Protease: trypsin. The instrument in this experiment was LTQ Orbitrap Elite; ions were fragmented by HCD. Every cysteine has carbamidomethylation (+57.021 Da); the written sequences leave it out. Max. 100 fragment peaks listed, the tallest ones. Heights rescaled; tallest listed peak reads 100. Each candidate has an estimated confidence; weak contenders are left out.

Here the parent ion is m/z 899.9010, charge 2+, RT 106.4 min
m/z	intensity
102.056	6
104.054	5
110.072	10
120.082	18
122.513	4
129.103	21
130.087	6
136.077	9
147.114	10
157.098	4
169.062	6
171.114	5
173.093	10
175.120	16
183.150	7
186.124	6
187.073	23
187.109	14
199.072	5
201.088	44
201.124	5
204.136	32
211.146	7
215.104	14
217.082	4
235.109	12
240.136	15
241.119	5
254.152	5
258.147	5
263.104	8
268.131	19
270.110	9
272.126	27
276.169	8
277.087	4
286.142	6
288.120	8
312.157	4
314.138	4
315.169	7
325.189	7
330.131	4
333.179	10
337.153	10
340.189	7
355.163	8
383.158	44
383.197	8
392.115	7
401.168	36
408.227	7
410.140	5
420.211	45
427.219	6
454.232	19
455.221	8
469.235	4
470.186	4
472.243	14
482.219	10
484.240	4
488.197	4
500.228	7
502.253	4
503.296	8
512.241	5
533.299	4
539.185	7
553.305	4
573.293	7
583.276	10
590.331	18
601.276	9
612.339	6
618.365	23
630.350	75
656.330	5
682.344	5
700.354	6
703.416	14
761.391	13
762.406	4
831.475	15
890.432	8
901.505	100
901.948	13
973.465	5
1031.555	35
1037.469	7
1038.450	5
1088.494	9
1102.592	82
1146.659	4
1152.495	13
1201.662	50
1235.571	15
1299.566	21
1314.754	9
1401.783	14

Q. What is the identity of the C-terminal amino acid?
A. K (lysine).

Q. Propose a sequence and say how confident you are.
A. {"EGVDVFDM[Oxidation]EMPISEGK": 0.99}

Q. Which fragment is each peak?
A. a1 = 102.06, imm. M = 104.05, imm. F = 120.08, y1-H2O = 129.10, y1-NH3 = 130.09, y1 = 147.11, b2-H2O = 169.06, y2-H2O = 186.12, b2 = 187.07, y2-NH3 = 187.11, y2 = 204.14, a3 = 258.15, b3-H2O = 268.13, int GVD = 272.13, b3 = 286.14, y3-H2O = 315.17, y3 = 333.18, b4-H2O = 383.16, int DM[Oxidation]E = 392.12, b4 = 401.17, int FDM[Oxidation] = 410.14, y4 = 420.21, int PISE = 427.22, int PISEG = 484.24, y5 = 533.30, int FDM[Oxidation]E = 539.19, y6-H2O = 612.34, y6 = 630.35, y7 = 761.39, y8 = 890.43, y9-CH4SO = 973.47, y9 = 1037.47, y10-CH4SO = 1088.49, y10 = 1152.50, y11-CH4SO = 1235.57, y11 = 1299.57

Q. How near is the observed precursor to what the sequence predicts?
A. The theoretical m/z is 899.8973, which gives an error of +4.1 ppm.

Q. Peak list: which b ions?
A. b2, b3 and b4.

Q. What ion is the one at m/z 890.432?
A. The annotation at m/z 890.432 is y8, which stands for the last 8 residues (EMPISEGK), charge 1+.

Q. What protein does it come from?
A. Cytochrome c oxidase subunit 4, mitochondrial (COX4, Q5ALV5), residues 79 to 94.